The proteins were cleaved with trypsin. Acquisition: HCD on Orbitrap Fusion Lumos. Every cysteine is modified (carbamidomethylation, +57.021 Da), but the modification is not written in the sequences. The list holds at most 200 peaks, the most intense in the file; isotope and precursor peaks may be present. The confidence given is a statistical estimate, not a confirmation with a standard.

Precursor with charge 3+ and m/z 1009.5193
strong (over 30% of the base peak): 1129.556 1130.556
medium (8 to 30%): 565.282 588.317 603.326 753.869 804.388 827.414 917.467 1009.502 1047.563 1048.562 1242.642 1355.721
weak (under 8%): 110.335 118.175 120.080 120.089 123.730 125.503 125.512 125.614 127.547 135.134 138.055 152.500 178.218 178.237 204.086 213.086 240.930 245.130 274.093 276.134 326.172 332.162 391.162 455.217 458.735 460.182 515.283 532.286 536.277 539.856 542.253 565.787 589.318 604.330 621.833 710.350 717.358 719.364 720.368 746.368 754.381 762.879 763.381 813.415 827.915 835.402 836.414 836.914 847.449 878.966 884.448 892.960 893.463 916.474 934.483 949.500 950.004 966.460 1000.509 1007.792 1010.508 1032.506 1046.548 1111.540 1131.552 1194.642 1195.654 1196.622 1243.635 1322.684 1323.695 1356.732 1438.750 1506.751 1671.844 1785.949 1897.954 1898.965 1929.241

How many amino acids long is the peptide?
It has 26 residues.

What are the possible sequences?
REVFAPFSIFQDSFLIPDISEPGTWK
Confidence: 99%

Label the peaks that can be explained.
588.317 = y5 | 717.358 = y6 | 804.388 = y7 | 917.467 = y8 | 1032.506 = y9 | 1129.556 = y10 | 565.282 = y10^2 | 1242.642 = y11 | 621.833 = y11^2 | 1355.721 = y12 | 532.286 = b4 | 603.326 = b5 | 847.449 = b7 | 934.483 = b8 | 1047.563 = b9 | 1194.642 = b10 | 1322.684 = b11 | 719.364 = b12^2 | 762.879 = b13^2 | 1671.844 = b14 | 892.960 = b15^2 | 949.500 = b16^2 | 1111.540 = y10-H2O | 916.474 = b8-H2O | 458.735 = b8-H2O^2 | 515.283 = b9-H2O^2 | 710.350 = b12-H2O^2 | 1506.751 = b13-H2O | 753.869 = b13-H2O^2 | 827.414 = b14-H2O^2 | 884.448 = b15-NH3^2 | 1046.548 = b18-H2O^2 | 213.086 = internal PD | 245.130 = internal PF | 276.134 = internal FQ | 326.172 = internal IPD | 332.162 = internal PFS | 391.162 = internal FQD | 120.080 = Imm-F | 565.787 = y10^2 13C | 589.318 = y5 13C | 604.330 = b5 13C | 763.381 = b13^2 13C | 827.915 = b14-H2O^2 13C | 893.463 = b15^2 13C | 950.004 = b16^2 13C | 1048.562 = b9 13C | 1130.556 = y10 13C | 1131.552 = y10 13C2 | 1195.654 = b10 13C | 1243.635 = y11 13C | 1323.695 = b11 13C | 1356.732 = y12 13C

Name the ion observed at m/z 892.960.
Ion b15^2 is the peak at m/z 892.960: the first 15 residues (REVFAPFSIFQDSFL), charge 2+.